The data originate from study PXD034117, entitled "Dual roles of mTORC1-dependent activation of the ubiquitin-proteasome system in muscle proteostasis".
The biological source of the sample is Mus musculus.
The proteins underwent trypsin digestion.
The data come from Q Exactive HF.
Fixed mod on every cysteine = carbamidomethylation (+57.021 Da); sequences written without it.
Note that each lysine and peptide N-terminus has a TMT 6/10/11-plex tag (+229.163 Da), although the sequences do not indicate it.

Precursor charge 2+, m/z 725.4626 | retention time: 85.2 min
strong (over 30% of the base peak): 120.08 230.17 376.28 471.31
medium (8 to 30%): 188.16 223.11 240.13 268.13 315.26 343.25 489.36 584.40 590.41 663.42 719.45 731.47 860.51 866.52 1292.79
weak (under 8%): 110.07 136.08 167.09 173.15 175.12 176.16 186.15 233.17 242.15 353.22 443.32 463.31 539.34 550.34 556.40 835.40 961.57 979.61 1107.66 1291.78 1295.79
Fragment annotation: 120.08 is imm(F); 230.17 is cleaved tag; 242.15 is internal QL; 315.26 is a(1); 343.25 is b(1); 376.28 is y(1); 443.32 is a(2); 471.31 is b(2); 489.36 is y(2); 556.40 is a(3); 584.40 is b(3); 590.41 is y(3); 719.45 is y(4); 731.47 is b(4); 860.51 is b(5); 866.52 is y(5); 961.57 is b(6); 979.61 is y(6); 1107.66 is y(7)
Top candidate: LQLFETLK - very strong, 99%
Modified residues: only the fixed ones | Elemental formula: C63[13C]8H118N12[15N]2O17 | Precursor error: +6.8 ppm | Cleavages seen: 7 of 7 | Taxon: Mus musculus